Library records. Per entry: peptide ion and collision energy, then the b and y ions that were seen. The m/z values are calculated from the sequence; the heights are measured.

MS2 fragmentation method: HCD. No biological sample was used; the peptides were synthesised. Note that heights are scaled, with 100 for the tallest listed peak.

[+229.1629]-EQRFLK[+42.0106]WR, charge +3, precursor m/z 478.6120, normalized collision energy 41
175.119 95 y(1)
266.156 3 y(3)(2+)
322.190 52 b(3)(2+)
322.698 12 y(4)(2+)
359.213 75 b(1)
361.198 56 y(2)
395.724 14 b(4)(2+)
396.232 7 y(5)(2+)
452.266 25 b(5)(2+)
474.282 7 y(6)(2+)
487.271 38 b(2)
531.304 100 y(3)
537.319 31 b(6)(2+)
538.312 58 y(7)(2+)
644.388 74 y(4)
791.456 54 y(5)
903.525 16 b(5)
1075.616 4 y(7)

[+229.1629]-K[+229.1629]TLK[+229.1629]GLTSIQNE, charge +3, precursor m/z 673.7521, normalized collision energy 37
148.060 18 y(1)
262.103 20 y(2)
294.218 7 b(1)(2+)
344.742 6 b(2)(2+)
390.162 6 y(3)
401.284 4 b(3)(2+)
579.913 18 b(4)(2+)
608.423 17 b(5)(2+)
664.965 29 b(6)(2+)
688.476 4 b(2)
715.489 51 b(7)(2+)
759.005 100 b(8)(2+)
801.560 44 b(3)
815.547 22 b(9)(2+)
879.576 16 b(10)(2+)
936.598 2 b(11)(2+)

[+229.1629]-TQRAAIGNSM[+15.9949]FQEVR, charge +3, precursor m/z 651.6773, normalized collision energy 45
175.119 98 y(1)
274.187 100 y(2)
308.192 26 b(3)(2+)
331.218 23 b(1)
343.711 9 b(4)(2+)
379.230 15 b(5)(2+)
403.230 9 y(3)
435.772 11 b(6)(2+)
459.276 18 b(2)
464.282 18 b(7)(2+)
521.304 41 b(8)(2+)
531.289 21 y(4)
564.820 58 b(9)(2+)
615.378 7 b(3)
638.337 5 b(10)(2+)
678.357 27 y(5)
686.415 6 b(4)
757.452 7 b(5)
870.536 3 b(6)
927.557 7 b(7)
1041.600 6 b(8)
1128.632 6 b(9)
1275.668 7 b(10)

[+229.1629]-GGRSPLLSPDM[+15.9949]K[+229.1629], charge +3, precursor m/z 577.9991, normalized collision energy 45
250.661 84 b(3)(2+)
287.192 14 b(1)
294.177 24 b(4)(2+)
342.703 8 b(5)(2+)
344.213 22 b(2)
368.199 8 y(4)(2+)
376.276 89 y(1)
399.245 54 b(6)(2+)
455.787 43 b(7)(2+)
499.303 38 b(8)(2+)
500.314 27 b(3)
523.311 14 y(2)
547.830 5 b(9)(2+)
587.346 11 b(4)
605.343 100 b(10)(2+)
638.338 11 y(3)
684.399 11 b(5)
735.391 8 y(4)
797.483 41 b(6)
910.567 24 b(7)
997.599 22 b(8)
1209.679 22 b(10)

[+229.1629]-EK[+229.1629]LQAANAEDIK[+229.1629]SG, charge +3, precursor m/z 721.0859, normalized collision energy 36
358.739 18 b(2)(2+)
359.213 13 b(1)
415.281 18 b(3)(2+)
479.310 100 b(4)(2+)
514.829 92 b(5)(2+)
520.329 49 y(3)
550.347 57 b(6)(2+)
607.369 86 b(7)(2+)
633.413 62 y(4)
642.887 31 b(8)(2+)
707.409 21 b(9)(2+)
748.440 38 y(5)
764.922 60 b(10)(2+)
821.464 7 b(11)(2+)
829.555 7 b(3)
877.483 27 y(6)
948.520 25 y(7)
1062.563 24 y(8)
1133.600 12 y(9)
1204.637 10 y(10)

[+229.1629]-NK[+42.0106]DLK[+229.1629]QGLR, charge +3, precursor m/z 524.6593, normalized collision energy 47
175.119 100 y(1)
257.663 7 b(2)(2+)
288.203 5 y(2)
315.176 11 b(3)(2+)
344.213 24 b(1)
345.224 22 y(3)
415.774 6 y(5)(2+)
472.316 37 y(6)(2+)
473.283 15 y(4)
514.319 24 b(2)
529.830 5 y(7)(2+)
550.347 23 b(5)(2+)
614.377 13 b(6)(2+)
614.882 11 y(8)(2+)
629.346 92 b(3)
642.887 14 b(7)(2+)
742.430 16 b(4)
830.541 3 y(5)

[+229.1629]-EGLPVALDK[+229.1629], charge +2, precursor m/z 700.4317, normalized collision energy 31
359.213 20 b(1)
376.276 69 y(1)
416.234 18 b(2)
436.276 3 y(6)(2+)
491.303 12 y(2)
529.318 92 b(3)
604.387 10 y(3)
626.371 3 b(4)
675.424 19 y(4)
725.440 14 b(5)
774.492 4 y(5)
796.477 10 b(6)
871.545 100 y(6)
909.561 8 b(7)
984.629 3 y(7)
1024.588 43 b(8)
1041.651 15 y(8)

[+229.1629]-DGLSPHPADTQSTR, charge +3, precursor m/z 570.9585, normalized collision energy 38
175.119 10 y(1)
276.167 2 y(2)
345.197 6 b(1)
363.199 3 y(3)
402.219 8 b(2)
418.727 22 b(6)(2+)
438.215 21 y(8)(2+)
467.253 1 b(7)(2+)
502.772 2 b(8)(2+)
506.744 2 y(9)(2+)
515.303 23 b(3)
560.285 4 b(9)(2+)
592.305 33 y(5)
602.335 98 b(4)
674.838 1 b(11)(2+)
699.387 7 b(5)
707.332 24 y(6)
718.354 2 b(12)(2+)
778.369 28 y(7)
836.446 15 b(6)
875.422 100 y(8)
1012.481 4 y(9)

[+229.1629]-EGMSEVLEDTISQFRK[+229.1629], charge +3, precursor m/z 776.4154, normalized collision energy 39
266.692 1 y(2)(2+)
340.226 3 y(3)(2+)
359.213 31 b(1)
376.276 35 y(1)
404.256 3 y(4)(2+)
416.234 16 b(2)
447.772 7 y(5)(2+)
504.314 4 y(6)(2+)
532.377 3 y(2)
547.275 18 b(3)
554.837 100 y(7)(2+)
612.351 20 y(8)(2+)
634.307 12 b(4)
676.872 5 y(9)(2+)
679.445 2 y(3)
733.414 10 y(10)(2+)
763.349 48 b(5)
782.948 10 y(11)(2+)
807.504 3 y(4)
847.470 4 y(12)(2+)
862.418 40 b(6)
890.986 8 y(13)(2+)
894.536 10 y(5)
956.506 3 y(14)(2+)
975.502 12 b(7)
976.485 9 b(15)(2+)
985.017 11 y(15)(2+)
1007.620 3 y(6)
1104.544 6 b(8)
1108.668 8 y(7)
1219.571 17 b(9)
1223.695 6 y(8)
1320.619 3 b(10)
1352.737 5 y(9)
1465.821 4 y(10)

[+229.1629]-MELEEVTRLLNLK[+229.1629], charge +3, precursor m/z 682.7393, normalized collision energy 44
361.211 40 b(1)
376.276 74 y(1)
489.360 39 y(2)
490.253 72 b(2)
493.340 3 y(6)(2+)
543.863 3 y(7)(2+)
593.398 14 y(8)(2+)
603.337 26 b(3)
603.403 39 y(3)
609.323 12 b(8)(2+)
657.919 12 y(9)(2+)
665.866 2 b(9)(2+)
716.487 36 y(4)
722.440 7 y(10)(2+)
732.380 74 b(4)
778.982 10 y(11)(2+)
829.571 26 y(5)
835.971 3 b(12)(2+)
861.423 100 b(5)
960.491 32 b(6)
985.672 1 y(6)
1061.539 11 b(7)
1086.720 4 y(7)
1185.788 2 y(8)
1217.640 2 b(8)
1330.724 2 b(9)
1443.873 3 y(10)
1556.957 2 y(11)
1686.000 2 y(12)

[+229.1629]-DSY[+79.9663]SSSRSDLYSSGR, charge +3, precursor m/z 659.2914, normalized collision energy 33
175.119 15 y(1)
232.140 3 y(2)
319.172 5 y(3)
345.197 16 b(1)
406.204 19 y(4)
432.229 3 b(2)
520.760 12 y(9)(2+)
546.732 26 b(7)(2+)
564.276 23 y(10)(2+)
569.268 25 y(5)
590.248 5 b(8)(2+)
607.792 13 y(11)(2+)
647.761 100 b(9)(2+)
651.308 3 y(12)(2+)
675.259 6 b(3)
682.352 55 y(6)
704.303 17 b(10)(2+)
762.291 7 b(4)
772.823 2 y(13)(2+)
785.835 15 b(11)(2+)
797.379 10 y(7)
816.339 18 y(14)(2+)
829.351 5 b(12)(2+)
849.323 7 b(5)
872.867 2 b(13)(2+)
884.411 22 y(8)
901.378 13 b(14)(2+)
936.355 2 b(6)

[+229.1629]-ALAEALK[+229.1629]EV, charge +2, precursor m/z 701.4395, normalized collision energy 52
301.207 100 b(1)
414.291 54 b(2)
485.328 38 b(3)
604.387 5 y(3)
614.371 51 b(4)
685.408 16 b(5)
717.471 2 y(4)
788.508 1 y(5)
798.492 2 b(6)